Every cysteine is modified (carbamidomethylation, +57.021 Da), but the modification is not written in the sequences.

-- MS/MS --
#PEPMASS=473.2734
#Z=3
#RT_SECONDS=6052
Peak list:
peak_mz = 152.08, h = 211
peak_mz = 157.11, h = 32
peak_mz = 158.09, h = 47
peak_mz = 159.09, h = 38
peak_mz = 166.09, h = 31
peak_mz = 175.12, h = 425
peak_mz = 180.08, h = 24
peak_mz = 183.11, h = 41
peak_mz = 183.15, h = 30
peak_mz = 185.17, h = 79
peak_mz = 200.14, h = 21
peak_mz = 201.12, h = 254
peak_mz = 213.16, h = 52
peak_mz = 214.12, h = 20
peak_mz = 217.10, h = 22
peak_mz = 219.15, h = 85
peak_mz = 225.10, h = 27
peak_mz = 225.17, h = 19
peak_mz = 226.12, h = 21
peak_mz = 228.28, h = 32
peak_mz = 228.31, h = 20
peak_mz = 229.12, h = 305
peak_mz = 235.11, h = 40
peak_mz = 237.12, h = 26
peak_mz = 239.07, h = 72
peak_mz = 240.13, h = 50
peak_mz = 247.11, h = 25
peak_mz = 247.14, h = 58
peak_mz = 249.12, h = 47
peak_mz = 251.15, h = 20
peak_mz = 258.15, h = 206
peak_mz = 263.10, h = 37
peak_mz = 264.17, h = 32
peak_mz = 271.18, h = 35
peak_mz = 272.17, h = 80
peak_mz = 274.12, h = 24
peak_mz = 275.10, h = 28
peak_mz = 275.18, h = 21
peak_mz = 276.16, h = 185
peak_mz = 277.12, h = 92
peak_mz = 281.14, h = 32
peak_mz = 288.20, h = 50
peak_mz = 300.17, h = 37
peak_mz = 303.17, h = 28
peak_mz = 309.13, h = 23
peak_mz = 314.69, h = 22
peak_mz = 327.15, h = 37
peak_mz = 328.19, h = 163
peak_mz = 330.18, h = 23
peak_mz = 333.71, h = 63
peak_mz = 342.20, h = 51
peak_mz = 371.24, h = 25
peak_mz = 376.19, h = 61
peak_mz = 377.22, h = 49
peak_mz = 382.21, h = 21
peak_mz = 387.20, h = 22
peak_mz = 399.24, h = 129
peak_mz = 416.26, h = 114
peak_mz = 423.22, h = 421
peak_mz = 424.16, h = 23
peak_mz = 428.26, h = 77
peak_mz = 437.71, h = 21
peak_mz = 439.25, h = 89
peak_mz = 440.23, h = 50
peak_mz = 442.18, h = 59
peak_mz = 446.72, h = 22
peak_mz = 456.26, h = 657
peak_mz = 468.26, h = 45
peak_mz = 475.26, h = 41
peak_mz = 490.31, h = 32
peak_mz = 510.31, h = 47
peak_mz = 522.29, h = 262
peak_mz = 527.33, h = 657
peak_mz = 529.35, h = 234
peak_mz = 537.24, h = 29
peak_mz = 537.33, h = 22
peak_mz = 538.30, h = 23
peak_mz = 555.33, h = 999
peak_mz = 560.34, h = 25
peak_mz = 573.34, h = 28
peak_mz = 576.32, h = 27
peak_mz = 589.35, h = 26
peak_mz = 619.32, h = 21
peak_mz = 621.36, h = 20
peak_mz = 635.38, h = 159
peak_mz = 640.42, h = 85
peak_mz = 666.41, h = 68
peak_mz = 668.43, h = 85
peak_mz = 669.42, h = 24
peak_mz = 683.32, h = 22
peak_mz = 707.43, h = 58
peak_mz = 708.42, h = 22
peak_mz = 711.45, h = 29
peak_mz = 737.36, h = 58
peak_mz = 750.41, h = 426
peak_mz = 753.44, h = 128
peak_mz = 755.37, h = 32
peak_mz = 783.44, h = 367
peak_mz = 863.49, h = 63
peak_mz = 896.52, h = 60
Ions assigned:
y2 +EK 276.16
y3 +F 423.22
y4 +V 522.29
y5 +L 635.38
y6 +D 750.41
y7 +I 863.49
b3 +RLE 399.24
b4 +G 456.26
b5 +V 555.33
b7 +ID 783.44
b8 +L 896.52
y2-H2O 258.15
b3-NH3 382.21
b5-NH3 538.30
a3 371.24
a4 428.26
a5 527.33
int VI-CO 185.17
int ID-CO 201.12
int VI 213.16
int VF-CO 219.15
int ID 229.12
int VF 247.14
int FE-CO 249.12
int FE 277.12
int VID 328.19
int IDL 342.20
int VFE 376.19
int DLVF 475.26
ID: RLEGVIDLVFEK (99%)
Mods: none
Elemental formula: C65H108N16O19
Error: +0.5 ppm
Backbone bonds with an ion: 8 of 11

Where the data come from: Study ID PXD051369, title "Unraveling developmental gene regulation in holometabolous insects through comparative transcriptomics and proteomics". The specimen is from Bombyx mori. The sample: material: whole animal; time: pupa, day 3 post-pupation; stage: pupa. The digesting enzyme was trypsin. Instrument = Orbitrap Exploris 480; fragmentation = HCD.